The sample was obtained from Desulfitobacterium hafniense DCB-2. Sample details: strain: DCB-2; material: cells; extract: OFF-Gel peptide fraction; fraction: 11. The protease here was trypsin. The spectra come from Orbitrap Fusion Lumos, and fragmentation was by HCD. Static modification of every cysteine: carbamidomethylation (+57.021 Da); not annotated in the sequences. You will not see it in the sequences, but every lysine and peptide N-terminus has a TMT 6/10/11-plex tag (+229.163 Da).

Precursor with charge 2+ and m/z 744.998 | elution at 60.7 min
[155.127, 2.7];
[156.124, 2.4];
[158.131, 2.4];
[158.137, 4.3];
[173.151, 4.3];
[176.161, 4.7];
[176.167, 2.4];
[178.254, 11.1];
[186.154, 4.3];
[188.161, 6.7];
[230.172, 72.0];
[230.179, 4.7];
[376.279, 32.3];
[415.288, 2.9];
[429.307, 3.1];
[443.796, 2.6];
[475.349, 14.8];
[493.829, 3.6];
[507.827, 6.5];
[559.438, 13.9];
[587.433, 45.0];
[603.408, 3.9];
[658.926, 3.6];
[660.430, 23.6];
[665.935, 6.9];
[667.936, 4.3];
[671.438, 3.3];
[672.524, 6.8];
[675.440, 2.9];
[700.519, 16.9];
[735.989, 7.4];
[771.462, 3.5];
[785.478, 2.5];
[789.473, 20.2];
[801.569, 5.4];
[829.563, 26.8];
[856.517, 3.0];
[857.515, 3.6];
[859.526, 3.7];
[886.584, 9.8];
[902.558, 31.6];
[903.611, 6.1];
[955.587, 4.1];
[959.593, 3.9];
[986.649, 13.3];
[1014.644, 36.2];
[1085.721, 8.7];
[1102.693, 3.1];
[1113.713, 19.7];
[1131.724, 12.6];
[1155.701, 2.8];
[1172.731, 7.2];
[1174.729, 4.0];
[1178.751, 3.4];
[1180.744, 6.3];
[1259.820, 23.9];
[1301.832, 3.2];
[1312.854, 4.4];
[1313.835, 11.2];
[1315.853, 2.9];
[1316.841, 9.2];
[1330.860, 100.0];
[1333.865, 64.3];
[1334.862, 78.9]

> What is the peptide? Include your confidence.
1) KIEGQVK [confident]

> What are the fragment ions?
whole tag 230.172, y1 376.279, b4 2+ 443.796, y2 475.349, b5 2+ 507.827, a1 559.438, b1 587.433, y3 603.408, y4 660.430, a2 672.524, b2 700.519, precursor-H2O 2+ 735.989, y5-H2O 771.462, y5 789.473, a3 801.569, b3 829.563, b4 886.584, y6 902.558, a5 986.649, b5 1014.644, a6 1085.721, b6 1113.713